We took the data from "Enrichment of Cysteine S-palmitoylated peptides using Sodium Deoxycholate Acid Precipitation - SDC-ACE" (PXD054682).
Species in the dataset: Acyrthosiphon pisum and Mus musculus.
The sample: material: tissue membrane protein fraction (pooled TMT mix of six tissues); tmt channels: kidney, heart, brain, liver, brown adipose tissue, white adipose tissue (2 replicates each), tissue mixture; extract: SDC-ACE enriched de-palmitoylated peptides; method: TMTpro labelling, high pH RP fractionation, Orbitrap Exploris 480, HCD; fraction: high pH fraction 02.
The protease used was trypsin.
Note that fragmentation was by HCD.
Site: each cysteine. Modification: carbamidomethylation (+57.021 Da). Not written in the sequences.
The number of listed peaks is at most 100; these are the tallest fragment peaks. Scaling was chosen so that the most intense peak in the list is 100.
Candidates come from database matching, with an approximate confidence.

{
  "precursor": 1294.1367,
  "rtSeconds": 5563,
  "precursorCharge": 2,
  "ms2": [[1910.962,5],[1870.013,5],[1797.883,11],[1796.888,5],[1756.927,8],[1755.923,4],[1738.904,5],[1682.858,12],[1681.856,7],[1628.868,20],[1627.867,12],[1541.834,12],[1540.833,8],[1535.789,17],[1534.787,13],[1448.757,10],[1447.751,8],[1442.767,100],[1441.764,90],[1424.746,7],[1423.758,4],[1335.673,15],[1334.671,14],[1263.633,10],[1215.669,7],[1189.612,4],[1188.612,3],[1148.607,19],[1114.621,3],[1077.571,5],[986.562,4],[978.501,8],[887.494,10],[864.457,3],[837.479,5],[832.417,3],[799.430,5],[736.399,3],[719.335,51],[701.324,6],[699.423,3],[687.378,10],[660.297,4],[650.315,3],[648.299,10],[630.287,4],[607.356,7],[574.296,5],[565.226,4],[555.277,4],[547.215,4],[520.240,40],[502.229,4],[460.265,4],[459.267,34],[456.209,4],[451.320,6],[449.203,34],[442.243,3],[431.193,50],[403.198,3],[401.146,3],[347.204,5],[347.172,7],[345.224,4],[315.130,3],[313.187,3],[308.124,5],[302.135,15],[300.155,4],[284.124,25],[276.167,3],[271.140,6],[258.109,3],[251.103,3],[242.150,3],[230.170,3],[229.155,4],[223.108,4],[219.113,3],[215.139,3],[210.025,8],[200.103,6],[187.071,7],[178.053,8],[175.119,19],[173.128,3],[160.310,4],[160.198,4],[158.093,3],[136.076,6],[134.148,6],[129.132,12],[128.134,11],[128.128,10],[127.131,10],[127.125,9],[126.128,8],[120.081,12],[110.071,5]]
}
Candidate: SYGAGELLDFSLADAVNQEFLATR, 0.99
Modified residues: none | Molecular formula: C115H175N29O39 | Error: -0.5 ppm | Bond coverage: 18 of 23 | From protein: Desmin (Des, P31001) | Residues: 81-104 | Species: Mus musculus | Measured neutral mass: 2586.259 Da | Specificity: one end was not made by the enzyme
Identified fragments: 120.081 = Imm-F; 136.076 = Imm-Y; 158.093 = y1-NH3; 175.119 = y1; 223.108 = a2; 251.103 = b2; 276.167 = y2; 308.124 = b3; 347.204 = y3; 547.215 = b6-H2O; 565.226 = b6; 607.356 = y5; 660.297 = b7-H2O; 736.399 = y6; 864.457 = y7; 978.501 = y8; 1077.571 = y9; 1148.607 = y10; 1263.633 = y11; 1334.671 = y12; 1335.673 = y12 iso1; 1447.751 = y13; 1448.757 = y13 iso1; 1534.787 = y14; 1535.789 = y14 iso1; 1681.856 = y15; 1682.858 = y15 iso1; 1796.888 = y16